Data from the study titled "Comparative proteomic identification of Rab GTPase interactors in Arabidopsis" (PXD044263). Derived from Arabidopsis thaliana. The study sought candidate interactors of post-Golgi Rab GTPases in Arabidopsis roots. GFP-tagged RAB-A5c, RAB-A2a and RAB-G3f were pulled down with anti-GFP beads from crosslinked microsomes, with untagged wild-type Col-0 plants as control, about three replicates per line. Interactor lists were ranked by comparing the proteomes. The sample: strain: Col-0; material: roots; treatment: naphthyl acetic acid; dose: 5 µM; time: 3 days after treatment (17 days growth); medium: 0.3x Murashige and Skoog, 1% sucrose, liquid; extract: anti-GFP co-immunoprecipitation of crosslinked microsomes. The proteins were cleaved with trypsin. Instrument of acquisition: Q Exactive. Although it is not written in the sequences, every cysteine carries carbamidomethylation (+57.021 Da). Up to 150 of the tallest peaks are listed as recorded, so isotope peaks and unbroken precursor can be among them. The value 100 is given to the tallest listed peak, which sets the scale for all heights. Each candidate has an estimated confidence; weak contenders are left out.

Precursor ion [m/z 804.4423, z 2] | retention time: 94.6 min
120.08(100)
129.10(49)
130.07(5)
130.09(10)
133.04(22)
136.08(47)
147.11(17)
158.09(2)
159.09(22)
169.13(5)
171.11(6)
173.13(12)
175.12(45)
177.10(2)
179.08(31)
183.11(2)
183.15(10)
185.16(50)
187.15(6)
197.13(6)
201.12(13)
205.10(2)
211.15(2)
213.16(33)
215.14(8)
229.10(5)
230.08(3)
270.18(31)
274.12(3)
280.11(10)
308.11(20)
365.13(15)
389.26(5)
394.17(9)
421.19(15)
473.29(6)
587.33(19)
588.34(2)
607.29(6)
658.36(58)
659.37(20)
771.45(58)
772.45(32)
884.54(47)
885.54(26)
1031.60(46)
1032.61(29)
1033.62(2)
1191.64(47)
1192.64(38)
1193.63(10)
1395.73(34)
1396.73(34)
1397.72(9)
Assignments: 175.12 [y1+] | 473.29 [y4+] | 587.33 [y5+] | 658.36 [y6+] | 771.45 [y7+] | 884.54 [y8+] | 1031.60 [y9+] | 1191.64 [y10+] | 1395.73 [y12+] | 213.16 [b2+] | 270.18 [b3+] | 158.09 [y1-NH3+] | 185.16 [a2+] | 171.11 [int. LG] | 177.10 [int. GF-CO] | 205.10 [int. GF] | 308.11 [int. FC] | 365.13 [int. GFC] | 421.19 [int. CFL] | 120.08 [immonium F] | 133.04 [immonium C(cam)] | 659.37 [y6+ iso1] | 772.45 [y7+ iso1] | 885.54 [y8+ iso1] | 1032.61 [y9+ iso1] | 1192.64 [y10+ iso1] | 1396.73 [y12+ iso1]
Best match: VLGFCFLLANNIAR
ID confidence: 0.50
Alternatives: VIGFCFLLANNIAR, 0.50
Observed mass: 1606.870 Da